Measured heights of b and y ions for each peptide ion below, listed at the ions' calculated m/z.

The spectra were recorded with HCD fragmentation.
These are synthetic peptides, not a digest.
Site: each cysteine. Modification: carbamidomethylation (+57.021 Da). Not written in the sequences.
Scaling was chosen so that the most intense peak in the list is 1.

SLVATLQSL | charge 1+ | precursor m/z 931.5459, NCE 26
472.277 (1.00) "b5+"
585.361 (0.88) "b6+"
713.419 (0.62) "b7+"
800.451 (0.55) "b8+"
347.193 (0.50) "y3+"
371.229 (0.50) "b4+"
300.192 (0.48) "b3+"
561.324 (0.36) "y5+"
632.361 (0.33) "y6+"
460.277 (0.31) "y4+"
201.123 (0.17) "b2+"
731.430 (0.17) "y7+"
132.102 (0.05) "y1+"

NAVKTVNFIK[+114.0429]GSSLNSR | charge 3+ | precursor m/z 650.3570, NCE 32
720.363 (1.00) "y7+"
962.501 (0.52) "y8+"
481.754 (0.17) "y8++"
663.342 (0.16) "y6+"
727.410 (0.16) "b7+"
874.478 (0.14) "b8+"
186.087 (0.10) "b2+"
285.156 (0.10) "b3+"
576.310 (0.10) "y5+"
832.958 (0.08) "y14++"
987.562 (0.06) "b9+"
489.278 (0.05) "y4+"
538.296 (0.05) "y9++"
1075.585 (0.05) "y9+"
376.194 (0.04) "y3+"
613.367 (0.04) "b6+"
882.492 (0.04) "y15++"
514.298 (0.03) "b5+"
175.119 (0.02) "y1+"
262.151 (0.02) "y2+"
364.208 (0.02) "b7++"
413.251 (0.02) "b4+"
437.743 (0.02) "b8++"
1222.654 (0.02) "y10+"
1336.697 (0.02) "y11+"
611.831 (0.01) "y10++"
768.910 (0.01) "y13++"

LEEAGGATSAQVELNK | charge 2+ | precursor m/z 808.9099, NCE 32
243.134 (1.00) "b2+"
1174.606 (0.58) "y12+"
989.526 (0.48) "y9+"
372.177 (0.43) "b3+"
503.282 (0.38) "y4+"
888.479 (0.32) "y8+"
1245.643 (0.31) "y13+"
1117.585 (0.30) "y11+"
261.156 (0.25) "y2+"
602.351 (0.23) "y5+"
374.240 (0.21) "y3+"
801.446 (0.19) "y7+"
1060.563 (0.17) "y10+"
730.409 (0.16) "y6+"
1374.686 (0.15) "y14+"
443.214 (0.09) "b4+"
147.113 (0.08) "y1+"
628.294 (0.06) "b7+"
557.257 (0.04) "b6+"
729.341 (0.04) "b8+"
1356.664 (0.04) "b14+"
500.235 (0.03) "b5+"
1015.469 (0.02) "b11+"
1114.537 (0.02) "b12+"
623.325 (0.01) "y13++"
887.411 (0.01) "b10+"
1503.729 (0.01) "y15+"

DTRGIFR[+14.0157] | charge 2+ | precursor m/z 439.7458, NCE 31
382.232 (1.00) "y6++"
506.309 (0.11) "y4+"
189.135 (0.06) "y1+"
336.203 (0.03) "y2+"
331.708 (0.02) "y5++"
543.289 (0.02) "b5+"
690.357 (0.02) "b6+"
217.082 (0.01) "b2+"

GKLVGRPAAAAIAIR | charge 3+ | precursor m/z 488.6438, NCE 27
639.904 (1.00) "y13++"
186.124 (0.78) "b2+"
583.362 (0.57) "y12++"
533.828 (0.33) "y11++"
299.208 (0.21) "b3+"
175.119 (0.06) "y1+"
398.276 (0.05) "b4+"
359.240 (0.04) "y3+"
306.203 (0.03) "b6++"
461.285 (0.03) "b10++"
472.324 (0.03) "y4+"
496.804 (0.03) "b11++"
543.361 (0.03) "y5+"
853.525 (0.03) "y9+"
425.767 (0.02) "b9++"
427.266 (0.02) "y9++"
236.666 (0.01) "y4++"
288.203 (0.01) "y2+"
390.248 (0.01) "b8++"
614.398 (0.01) "y6+"

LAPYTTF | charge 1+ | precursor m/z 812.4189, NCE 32
628.298 (1.00) "y5+"
368.182 (0.29) "y3+"
267.134 (0.23) "y2+"
282.181 (0.16) "b3+"
166.086 (0.14) "y1+"
185.128 (0.09) "b2+"
531.245 (0.09) "y4+"

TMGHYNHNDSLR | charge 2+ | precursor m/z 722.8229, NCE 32
1018.470 (1.00) "y8+"
606.779 (0.82) "y10++"
855.407 (0.81) "y7+"
375.235 (0.57) "y3+"
578.268 (0.49) "y9++"
741.364 (0.39) "y6+"
427.176 (0.38) "b4+"
1212.550 (0.28) "y10+"
604.305 (0.27) "y5+"
175.119 (0.26) "y1+"
590.239 (0.18) "b5+"
672.299 (0.18) "y11++"
509.739 (0.14) "y8++"
1070.411 (0.12) "b9+"
704.282 (0.10) "b6+"
490.262 (0.09) "y4+"
233.095 (0.08) "b2+"
1155.529 (0.08) "y9+"
841.341 (0.06) "b7+"
579.225 (0.04) "b10++"

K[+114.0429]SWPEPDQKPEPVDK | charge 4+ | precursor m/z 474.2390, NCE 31
576.798 (1.00) "y10++"
684.356 (0.50) "y6+"
516.257 (0.44) "b3+"
458.261 (0.29) "y4+"
147.113 (0.27) "y1+"
384.868 (0.18) "y10+++"
689.846 (0.17) "y12++"
262.140 (0.14) "y2+"
330.177 (0.14) "b2+"
528.272 (0.13) "y9++"
470.759 (0.11) "y8++"
460.233 (0.10) "y12+++"
613.309 (0.09) "b4+"
587.304 (0.08) "y5+"
812.451 (0.08) "y7+"
1152.589 (0.08) "y10+"
1055.537 (0.05) "y9+"
742.352 (0.04) "b5+"
258.632 (0.03) "b3++"
641.320 (0.03) "y11++"
940.510 (0.03) "y8+"
342.682 (0.02) "y6++"

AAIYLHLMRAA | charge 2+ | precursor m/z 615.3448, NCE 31
698.377 (1.00) "y6+"
561.318 (0.61) "y5+"
974.524 (0.55) "y8+"
256.166 (0.52) "b3+"
811.461 (0.44) "y7+"
349.692 (0.38) "y6++"
487.766 (0.35) "y8++"
448.234 (0.31) "y4+"
544.308 (0.28) "y9++"
406.234 (0.25) "y7++"
419.229 (0.22) "b4+"
579.826 (0.20) "y10++"
143.081 (0.15) "b2+"
669.372 (0.15) "b6+"
532.313 (0.13) "b5+"
535.302 (0.12) "b9++"

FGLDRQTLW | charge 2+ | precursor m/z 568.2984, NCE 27
205.097 (1.00) "y1+"
931.500 (0.79) "y7+"
818.416 (0.41) "y6+"
318.181 (0.21) "y2+"
409.711 (0.18) "y6++"
466.253 (0.13) "y7++"
988.521 (0.11) "y8+"
717.368 (0.05) "b6+"
589.309 (0.03) "b5+"
703.389 (0.03) "y5+"
433.208 (0.02) "b4+"
359.188 (0.01) "b6++"
419.229 (0.01) "y3+"